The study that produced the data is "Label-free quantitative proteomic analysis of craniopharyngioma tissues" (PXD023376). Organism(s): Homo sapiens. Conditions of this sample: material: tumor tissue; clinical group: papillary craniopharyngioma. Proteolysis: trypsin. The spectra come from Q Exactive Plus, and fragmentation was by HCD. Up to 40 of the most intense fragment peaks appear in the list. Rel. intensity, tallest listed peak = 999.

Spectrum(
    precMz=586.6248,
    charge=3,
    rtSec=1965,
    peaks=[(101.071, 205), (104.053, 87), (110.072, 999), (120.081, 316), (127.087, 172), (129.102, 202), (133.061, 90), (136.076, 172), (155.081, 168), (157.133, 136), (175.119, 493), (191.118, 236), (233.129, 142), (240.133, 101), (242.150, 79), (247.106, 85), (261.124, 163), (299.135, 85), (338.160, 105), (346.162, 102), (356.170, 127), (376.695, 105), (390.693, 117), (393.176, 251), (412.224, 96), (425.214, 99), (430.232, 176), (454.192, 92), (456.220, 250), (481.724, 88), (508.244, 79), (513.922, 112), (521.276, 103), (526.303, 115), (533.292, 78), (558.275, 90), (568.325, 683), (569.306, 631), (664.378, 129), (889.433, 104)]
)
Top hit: AFHSSLHESIQKPYN
Match confidence: 0.90
Other contenders: n/a
Elemental formula: C79H116N22O24 | Theoretical neutral mass: 1756.8533 Da | Precursor mass error: -0.4 ppm | Explained intensity: 39% | Bond coverage: 7 of 14 | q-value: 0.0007 | Source protein: Plasma membrane calcium-transporting ATPase 4 (ATP2B4, P23634) | Precursor neutral mass: 1756.853 Da | Order not fixed by the main ion series: A1-F2, S4-L6, E8-Q11, P13-Y14
Interpreted peaks:
* 101.071 = Imm-Q
* 110.072 = Imm-H
* 120.081 = Imm-F
* 133.061 = y1
* 136.076 = Imm-Y
* 191.118 = a2
* 338.160 = b3-H2O
* 356.170 = b3
* 390.693 = b7²⁺
* 393.176 = y3
* 425.214 = internal HSSL
* 513.922 = y13³⁺
* 521.276 = y4
* 558.275 = y9²⁺